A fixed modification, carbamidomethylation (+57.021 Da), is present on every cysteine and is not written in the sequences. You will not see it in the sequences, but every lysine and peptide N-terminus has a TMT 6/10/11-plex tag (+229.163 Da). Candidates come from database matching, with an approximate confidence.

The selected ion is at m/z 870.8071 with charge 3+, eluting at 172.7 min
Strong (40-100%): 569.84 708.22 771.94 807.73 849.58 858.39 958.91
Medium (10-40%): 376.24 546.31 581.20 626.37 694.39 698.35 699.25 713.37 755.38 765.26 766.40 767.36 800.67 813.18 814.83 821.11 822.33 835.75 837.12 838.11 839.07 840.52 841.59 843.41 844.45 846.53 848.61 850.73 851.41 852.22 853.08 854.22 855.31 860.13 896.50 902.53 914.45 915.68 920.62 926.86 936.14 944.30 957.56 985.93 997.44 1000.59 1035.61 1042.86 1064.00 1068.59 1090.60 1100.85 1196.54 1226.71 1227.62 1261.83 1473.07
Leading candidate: AAARPLLTDLYQATMALGYWR
Confidence in the match: firm, 99%
Other candidates: -
Modifications: only the fixed ones | Chemical formula: C117[13C]4H189N30[15N]O31S | Mass error: +0.1 ppm | Intensity explained: 32% | Cleavages seen: 8 of 20 | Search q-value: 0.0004 | Protein's organism: Homo sapiens | Observed mass: 2609.399 Da
Labelled peaks: y(4) 581.20, y(5) 694.39, y(7) 896.50, y(8) 997.44, y(9) 1068.59, y(10) 1196.54, b(9)^2+ 569.84, b(10)^2+ 626.37, b(11)^2+ 708.22, b(12)^2+ 771.94, b(13)^2+ 807.73, b(14)^2+ 858.39, b(16)^2+ 958.91

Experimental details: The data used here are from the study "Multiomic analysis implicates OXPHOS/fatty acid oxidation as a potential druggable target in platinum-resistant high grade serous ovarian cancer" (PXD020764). The sample derives from Homo sapiens. Conditions of this sample: material: cells; health: high grade serous ovarian cancer; extract: acetyl-lysine peptide enrichment (acetylome); multiplexed conditions: cell line pairs (platinum-sensitive and resistant), carboplatin 8 h, 24 h or vehicle, plus bridge channel. Cleaved with trypsin. Mass spectrometer Orbitrap Fusion, fragmentation CID. Fragment masses are of low resolution, good to about 0.5 m/z.